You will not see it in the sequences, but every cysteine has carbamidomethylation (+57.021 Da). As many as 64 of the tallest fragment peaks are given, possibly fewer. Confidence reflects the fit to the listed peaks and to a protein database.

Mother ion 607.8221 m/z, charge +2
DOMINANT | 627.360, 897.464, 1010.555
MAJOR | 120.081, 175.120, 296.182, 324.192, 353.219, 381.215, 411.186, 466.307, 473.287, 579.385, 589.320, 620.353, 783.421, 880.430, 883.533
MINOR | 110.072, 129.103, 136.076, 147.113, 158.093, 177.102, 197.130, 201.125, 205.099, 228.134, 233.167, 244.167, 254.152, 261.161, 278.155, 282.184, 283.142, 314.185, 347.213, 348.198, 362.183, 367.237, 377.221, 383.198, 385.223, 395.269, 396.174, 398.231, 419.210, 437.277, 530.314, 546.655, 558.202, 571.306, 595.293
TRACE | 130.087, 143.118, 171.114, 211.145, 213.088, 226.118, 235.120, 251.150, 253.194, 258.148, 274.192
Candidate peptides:
* GFLNYFGLQR [confident, 99%]
Chemical formula: C58H83N15O14
Monoisotopic mass: 1213.6244 Da
Matched intensity: 43%
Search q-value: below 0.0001
Protein: tRNA pseudouridine synthase (BN1205_048920, B9QNS1)
Protein's organism: Toxoplasma gondii
Stretches of unproven order: G1-F2, G7-Q9
Fragment ions: {"120.081": "F immonium", "136.076": "Y immonium", "143.118": "internal GL-CO", "158.093": "y1-NH3", "171.114": "internal GL", "175.120": "y1", "177.102": "a2", "205.099": "b2", "228.134": "internal LN", "233.167": "internal FL-CO", "261.161": "internal FL", "473.287": "y4", "595.293": "b5", "620.353": "y5", "783.421": "y6", "880.430": "y7-NH3", "897.464": "y7", "1010.555": "y8"}

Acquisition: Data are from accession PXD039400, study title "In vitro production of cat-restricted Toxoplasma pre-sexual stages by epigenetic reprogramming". The study's record names Homo sapiens and Toxoplasma gondii RH. Sample details: strain: RH AP2XII-1 mAID / AP2XI-2 mAID; material: infected human foreskin fibroblast cells; genotype: AP2XII-1 and AP2XI-2 conditional double knockdown (auxin-inducible degron); treatment: indole-3-acetic acid (AP2 depletion); time: 48 h; medium: DMEM with 10% fetal bovine serum. Proteins were digested with trypsin. Instrument | Q Exactive HF.